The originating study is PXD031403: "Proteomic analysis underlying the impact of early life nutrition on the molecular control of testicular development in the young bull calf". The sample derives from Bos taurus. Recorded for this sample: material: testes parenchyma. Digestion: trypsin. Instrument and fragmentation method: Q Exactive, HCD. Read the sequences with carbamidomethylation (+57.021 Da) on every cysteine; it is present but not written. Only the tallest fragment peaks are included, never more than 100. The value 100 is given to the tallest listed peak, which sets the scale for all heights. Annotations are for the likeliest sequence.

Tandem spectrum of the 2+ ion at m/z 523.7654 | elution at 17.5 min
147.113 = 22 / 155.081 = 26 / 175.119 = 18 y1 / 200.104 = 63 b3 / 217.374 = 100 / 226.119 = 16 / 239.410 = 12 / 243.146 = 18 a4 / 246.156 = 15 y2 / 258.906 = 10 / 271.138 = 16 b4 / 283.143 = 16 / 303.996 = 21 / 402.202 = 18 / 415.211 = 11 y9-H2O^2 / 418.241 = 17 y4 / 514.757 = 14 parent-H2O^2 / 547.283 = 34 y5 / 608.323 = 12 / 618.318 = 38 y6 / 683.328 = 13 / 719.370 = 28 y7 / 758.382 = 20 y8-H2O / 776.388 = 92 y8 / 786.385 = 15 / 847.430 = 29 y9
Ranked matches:
1. AGAAGTAEATAR: 0.99
Formula: C41H71N15O17
Mass error: +1.0 ppm
Intensity explained: 59%
Cleavages seen: 8 of 11
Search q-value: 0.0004
From protein: Basal cell adhesion molecule (BCAM, Q9MZ08)
Residues: 129-140
Organism: Bos taurus
Order taken from the database: A1-A3, A9-T10